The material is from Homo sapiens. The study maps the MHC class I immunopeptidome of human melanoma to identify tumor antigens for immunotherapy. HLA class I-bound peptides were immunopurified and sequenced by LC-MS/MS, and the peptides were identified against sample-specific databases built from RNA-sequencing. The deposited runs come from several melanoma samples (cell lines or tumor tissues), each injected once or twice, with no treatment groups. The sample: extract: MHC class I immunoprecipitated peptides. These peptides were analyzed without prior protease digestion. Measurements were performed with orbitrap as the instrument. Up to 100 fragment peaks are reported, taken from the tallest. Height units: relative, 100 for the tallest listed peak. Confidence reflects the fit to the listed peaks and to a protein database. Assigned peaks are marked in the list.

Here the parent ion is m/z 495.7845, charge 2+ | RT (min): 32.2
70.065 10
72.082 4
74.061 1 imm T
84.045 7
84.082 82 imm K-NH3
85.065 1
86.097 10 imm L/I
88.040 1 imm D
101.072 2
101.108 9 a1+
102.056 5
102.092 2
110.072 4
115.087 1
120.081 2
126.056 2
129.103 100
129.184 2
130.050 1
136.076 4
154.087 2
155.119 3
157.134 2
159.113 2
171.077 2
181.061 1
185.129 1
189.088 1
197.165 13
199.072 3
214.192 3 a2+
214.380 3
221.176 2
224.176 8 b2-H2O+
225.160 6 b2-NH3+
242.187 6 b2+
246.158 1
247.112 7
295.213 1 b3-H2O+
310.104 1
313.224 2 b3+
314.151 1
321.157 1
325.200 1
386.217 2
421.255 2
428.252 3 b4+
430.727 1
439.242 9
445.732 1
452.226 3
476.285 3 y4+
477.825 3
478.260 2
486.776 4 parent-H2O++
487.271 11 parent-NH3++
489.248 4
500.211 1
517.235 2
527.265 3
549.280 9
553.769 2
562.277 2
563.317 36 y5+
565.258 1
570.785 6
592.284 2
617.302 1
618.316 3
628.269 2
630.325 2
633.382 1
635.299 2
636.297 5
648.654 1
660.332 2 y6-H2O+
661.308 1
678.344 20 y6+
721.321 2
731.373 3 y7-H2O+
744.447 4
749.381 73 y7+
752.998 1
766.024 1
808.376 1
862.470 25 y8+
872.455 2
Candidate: KLADSSRTL
Certainty: 99%
Modified residues: none; Theoretical neutral mass: 989.5506 Da; Mass error: +3.9 ppm; Bond coverage: 5 of 8; Neutral mass: 989.554 Da; Stretches of unproven order: S6-L9